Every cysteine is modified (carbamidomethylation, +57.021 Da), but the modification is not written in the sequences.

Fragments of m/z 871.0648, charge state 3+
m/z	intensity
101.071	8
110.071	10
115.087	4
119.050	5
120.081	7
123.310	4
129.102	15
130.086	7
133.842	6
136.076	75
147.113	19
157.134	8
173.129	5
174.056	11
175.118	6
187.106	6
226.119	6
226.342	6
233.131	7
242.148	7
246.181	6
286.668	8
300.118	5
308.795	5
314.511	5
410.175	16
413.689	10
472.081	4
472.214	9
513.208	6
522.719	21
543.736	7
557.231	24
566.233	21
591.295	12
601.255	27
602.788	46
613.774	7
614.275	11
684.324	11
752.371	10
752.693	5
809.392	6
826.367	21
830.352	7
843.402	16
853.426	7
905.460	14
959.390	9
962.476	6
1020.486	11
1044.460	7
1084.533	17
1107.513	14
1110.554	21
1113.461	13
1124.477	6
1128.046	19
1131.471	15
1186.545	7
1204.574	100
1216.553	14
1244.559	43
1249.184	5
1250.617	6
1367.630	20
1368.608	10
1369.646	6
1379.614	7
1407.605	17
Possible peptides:
1. ERADEPQW[+31.9898]SLYPSDSQVSEEVK (90%)
Mods: dioxidation on W8; Explained intensity: 67%; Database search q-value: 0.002; Protein match: Secretogranin-1 (CHGB, P05060); Protein positions: 132-153; Organism: Homo sapiens; Residues the ladder does not order: E1-D4, P6-Q7, S15-V17, S18-E20
Ions assigned: y1 (147.113); y2 (246.181); y5 (591.295); y8 (905.460); y9 (1020.486); y10 (1107.513); y11 (1204.574); y11(2+) (602.788); y12 (1367.630); y12(2+) (684.324); b4 (472.214); b5 (601.255); b7 (826.367); b7(2+) (413.689); b8(2+) (522.719); b9 (1131.471); b9(2+) (566.233); b10 (1244.559); b11 (1407.605); y1-18 (129.102); y1-17 (130.086); y11-18 (1186.545); b9-18 (1113.461); b9-18(2+) (557.231); b10-18(2+) (613.774); b10-17(2+) (614.275); a10 (1216.553); VS internal (187.106); PQ internal (226.119); PSD internal (300.118); Q immonium (101.071); Y immonium (136.076)

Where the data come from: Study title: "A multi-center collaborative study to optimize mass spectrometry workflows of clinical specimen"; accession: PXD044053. Source species: Homo sapiens. Protease: trypsin. Acquired with HCD fragmentation.